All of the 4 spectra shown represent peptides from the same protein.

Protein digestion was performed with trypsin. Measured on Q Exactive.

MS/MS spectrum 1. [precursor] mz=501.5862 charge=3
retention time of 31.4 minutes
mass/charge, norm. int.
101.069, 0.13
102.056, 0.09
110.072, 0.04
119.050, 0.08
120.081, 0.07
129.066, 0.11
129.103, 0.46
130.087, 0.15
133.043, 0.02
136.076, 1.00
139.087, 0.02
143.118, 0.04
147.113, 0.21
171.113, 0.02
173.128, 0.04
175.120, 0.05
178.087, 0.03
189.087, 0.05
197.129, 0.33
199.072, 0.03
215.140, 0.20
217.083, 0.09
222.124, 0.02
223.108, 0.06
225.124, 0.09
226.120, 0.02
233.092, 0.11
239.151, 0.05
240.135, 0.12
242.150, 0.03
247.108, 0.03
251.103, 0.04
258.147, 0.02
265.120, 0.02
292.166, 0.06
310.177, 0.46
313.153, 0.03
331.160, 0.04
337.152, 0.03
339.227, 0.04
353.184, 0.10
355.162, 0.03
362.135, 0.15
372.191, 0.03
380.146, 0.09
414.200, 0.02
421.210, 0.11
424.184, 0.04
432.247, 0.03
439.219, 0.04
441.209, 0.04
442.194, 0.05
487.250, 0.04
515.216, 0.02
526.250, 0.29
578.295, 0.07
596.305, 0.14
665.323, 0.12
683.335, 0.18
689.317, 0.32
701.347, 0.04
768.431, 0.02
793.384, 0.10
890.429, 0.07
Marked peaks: 147.11: y1, 310.18: y2, 439.22: y3, 526.25: y4, 689.32: y5, 701.35: b6, 129.10: y1-H2O, 130.09: y1-NH3, 292.17: y2-H2O, 421.21: y3-H2O, 225.12: b2-H2O, 353.18: b3-H2O, 596.31: b5-H2O, 683.34: b6-H2O, 102.06: a1, 215.14: a2, 189.09: int SE-CO, 199.07: int SE-H2O, 217.08: int SE, 223.11: int YS-CO, 233.09: int YS-H2O, 242.15: int IQ, 251.10: int YS, 313.15: int KDS-H2O, 331.16: int KDS, 362.14: int YSE-H2O, 372.19: int QKD, 380.15: int YSE, 136.08: immonium Y
Shortlist:
  EIQKDSIYSEYK: almost certain, 99%

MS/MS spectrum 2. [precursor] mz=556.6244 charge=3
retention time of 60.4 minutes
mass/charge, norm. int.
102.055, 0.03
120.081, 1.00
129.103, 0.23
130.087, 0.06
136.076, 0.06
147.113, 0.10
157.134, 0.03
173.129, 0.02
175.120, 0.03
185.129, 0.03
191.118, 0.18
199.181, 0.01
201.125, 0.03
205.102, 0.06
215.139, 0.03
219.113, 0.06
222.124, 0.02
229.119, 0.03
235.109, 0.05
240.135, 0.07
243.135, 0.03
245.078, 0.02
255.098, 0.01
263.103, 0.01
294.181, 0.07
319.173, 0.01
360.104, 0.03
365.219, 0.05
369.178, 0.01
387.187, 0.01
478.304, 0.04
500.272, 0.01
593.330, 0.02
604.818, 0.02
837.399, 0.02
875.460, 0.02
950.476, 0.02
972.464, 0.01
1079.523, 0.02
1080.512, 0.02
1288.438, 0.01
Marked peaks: 147.11: y1, 294.18: y2, 365.22: y3, 478.30: y4, 593.33: y5, 837.40: y7, 950.48: y8, 1079.52: y9, 219.11: b2, 129.10: y1-H2O, 130.09: y1-NH3, 191.12: a2, 157.13: int AL-CO, 185.13: int AL, 201.13: int LD-CO, 215.14: int LE-CO, 229.12: int LD, 243.14: int LE, 245.08: int DE, 360.10: int DED, 369.18: int EKE-H2O, 387.19: int EKE, 500.27: int LEKE, 102.06: immonium E, 120.08: immonium F
Shortlist:
  FALEKELDEDLAFK: almost certain, 99%

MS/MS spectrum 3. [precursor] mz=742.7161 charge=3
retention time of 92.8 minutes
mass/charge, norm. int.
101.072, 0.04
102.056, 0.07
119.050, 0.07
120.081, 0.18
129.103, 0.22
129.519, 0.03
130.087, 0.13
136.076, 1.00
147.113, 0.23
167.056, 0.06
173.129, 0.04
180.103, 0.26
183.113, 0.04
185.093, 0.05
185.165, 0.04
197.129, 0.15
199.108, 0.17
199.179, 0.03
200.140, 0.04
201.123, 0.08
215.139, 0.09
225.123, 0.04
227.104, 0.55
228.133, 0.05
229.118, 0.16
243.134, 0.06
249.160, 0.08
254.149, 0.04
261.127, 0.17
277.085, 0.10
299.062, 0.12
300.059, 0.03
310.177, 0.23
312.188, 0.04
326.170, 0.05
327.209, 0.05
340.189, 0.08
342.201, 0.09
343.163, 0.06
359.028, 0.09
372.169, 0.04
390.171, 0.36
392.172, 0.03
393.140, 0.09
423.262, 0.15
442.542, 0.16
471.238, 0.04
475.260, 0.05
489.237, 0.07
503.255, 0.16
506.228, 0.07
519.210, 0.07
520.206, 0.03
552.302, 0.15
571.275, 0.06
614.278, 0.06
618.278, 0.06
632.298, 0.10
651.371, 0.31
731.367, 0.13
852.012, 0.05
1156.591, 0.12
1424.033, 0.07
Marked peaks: 147.11: y1, 310.18: y2, 423.26: y3, 552.30: y4, 651.37: y5, 1156.59: y9, 261.13: b2, 390.17: b3, 503.26: b4, 632.30: b5, 731.37: b6, 129.10: y1-H2O, 130.09: y1-NH3, 197.13: b2-CH4SO, 326.17: b3-CH4SO, 475.26: a4, 199.11: int PE-CO, 200.14: int NI-CO, 201.12: int EV-CO, 215.14: int EL-CO, 225.12: int EL-H2O, 227.10: int PE, 228.13: int NI, 229.12: int EV, 243.13: int EL, 277.09: int M(+15.99)E, 340.19: int PEI, 342.20: int LEV, 343.16: int DNI, 393.14: int YDN, 506.23: int IYDN, 519.21: int M(+15.99)ELE, 618.28: int PEIYD, 102.06: immonium E, 136.08: immonium Y
Shortlist:
  LM(+15.99)ELEVPEIYDNIVELYK: almost certain, 99%

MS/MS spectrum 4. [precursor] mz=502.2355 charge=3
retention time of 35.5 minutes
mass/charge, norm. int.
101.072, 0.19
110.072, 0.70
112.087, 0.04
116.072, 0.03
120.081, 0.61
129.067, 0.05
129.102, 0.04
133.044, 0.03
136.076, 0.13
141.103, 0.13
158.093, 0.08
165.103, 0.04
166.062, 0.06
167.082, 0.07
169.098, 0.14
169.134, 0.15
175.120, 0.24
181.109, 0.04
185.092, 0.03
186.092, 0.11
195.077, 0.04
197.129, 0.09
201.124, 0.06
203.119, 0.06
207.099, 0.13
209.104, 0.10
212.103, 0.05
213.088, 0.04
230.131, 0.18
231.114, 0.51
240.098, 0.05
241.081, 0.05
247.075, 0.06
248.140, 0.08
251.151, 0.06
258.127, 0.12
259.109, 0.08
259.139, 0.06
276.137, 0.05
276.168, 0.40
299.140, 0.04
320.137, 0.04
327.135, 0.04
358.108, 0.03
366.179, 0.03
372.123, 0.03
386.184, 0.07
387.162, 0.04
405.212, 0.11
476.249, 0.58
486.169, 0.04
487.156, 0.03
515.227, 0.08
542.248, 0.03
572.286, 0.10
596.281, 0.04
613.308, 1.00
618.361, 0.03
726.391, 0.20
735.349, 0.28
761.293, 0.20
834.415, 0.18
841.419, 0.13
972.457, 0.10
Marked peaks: 175.12: y1, 276.17: y2, 405.21: y3, 476.25: y4, 613.31: y5, 726.39: y6, 841.42: y7, 972.46: y8, 276.14: b2, 515.23: b8^2, 158.09: y1-NH3, 259.14: y2-NH3, 596.28: y5-NH3, 542.25: y9-H2O^2, 258.13: b2-H2O, 259.11: b2-NH3, 386.18: b3-H2O, 761.29: b6-H2O, 101.07: a1, 248.14: a2, 181.11: int HA-CO, 209.10: int HA, 247.08: int MD, 251.15: int IH, 366.18: int DIH, 110.07: immonium H, 112.09: immonium R-NH3, 120.08: immonium F
Shortlist:
  QFQEMDIHAETR: almost certain, 99%

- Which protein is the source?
  Transcription termination/antitermination protein NusA (nusA, A0AA87TFX8, Treponema medium).

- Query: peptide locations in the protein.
  FALEKELDEDLAFK (12-25), EIQKDSIYSEYK (118-129), LMELEVPEIYDNIVELYK (207-224), QFQEMDIHAETR (343-354).

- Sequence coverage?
  56 of 485 residues covered (12%).